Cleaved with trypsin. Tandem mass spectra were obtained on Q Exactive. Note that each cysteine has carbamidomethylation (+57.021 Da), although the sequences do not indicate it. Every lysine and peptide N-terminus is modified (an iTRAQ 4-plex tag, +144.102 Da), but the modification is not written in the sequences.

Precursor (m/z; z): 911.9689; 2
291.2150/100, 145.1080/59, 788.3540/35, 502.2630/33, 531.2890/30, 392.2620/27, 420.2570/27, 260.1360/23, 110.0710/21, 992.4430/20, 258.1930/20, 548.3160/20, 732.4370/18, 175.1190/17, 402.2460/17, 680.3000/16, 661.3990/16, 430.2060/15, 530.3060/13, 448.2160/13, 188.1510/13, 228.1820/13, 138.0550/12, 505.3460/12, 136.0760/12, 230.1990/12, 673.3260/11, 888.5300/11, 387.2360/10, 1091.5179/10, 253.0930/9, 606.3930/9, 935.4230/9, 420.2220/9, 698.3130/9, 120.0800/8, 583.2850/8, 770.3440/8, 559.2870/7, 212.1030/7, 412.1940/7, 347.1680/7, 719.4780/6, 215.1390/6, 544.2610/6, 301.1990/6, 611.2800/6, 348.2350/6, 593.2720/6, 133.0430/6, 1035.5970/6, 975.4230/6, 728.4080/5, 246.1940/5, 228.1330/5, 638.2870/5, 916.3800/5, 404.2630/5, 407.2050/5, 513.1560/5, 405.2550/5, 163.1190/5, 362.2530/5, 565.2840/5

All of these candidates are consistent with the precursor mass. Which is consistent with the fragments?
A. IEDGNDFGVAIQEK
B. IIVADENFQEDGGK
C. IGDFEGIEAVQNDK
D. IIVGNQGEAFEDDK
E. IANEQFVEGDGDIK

(A)
b and y ions matched in the spectrum: 16 for A, 4 for B, 2 for C, 2 for D and 2 for E.

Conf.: fairly high, 90%
Labelled peaks: 291.2150 (y1); 145.1080 (cleaved tag); 788.3540 (b6); 502.2630 (b3); 531.2890 (y3-17); 420.2570 (y2); 992.4430 (b8); 258.1930 (b1); 548.3160 (y3); 732.4370 (y5); 402.2460 (y2-18); 661.3990 (y4); 530.3060 (y3-18); 230.1990 (a1); 673.3260 (b5); 888.5300 (y7); 387.2360 (b2); 1091.5179 (b9); 935.4230 (b7); 120.0800 (immonium F); 770.3440 (b6-18); 559.2870 (b4); 1035.5970 (y8); 975.4230 (b8-17); 228.1330 (internal-GVA)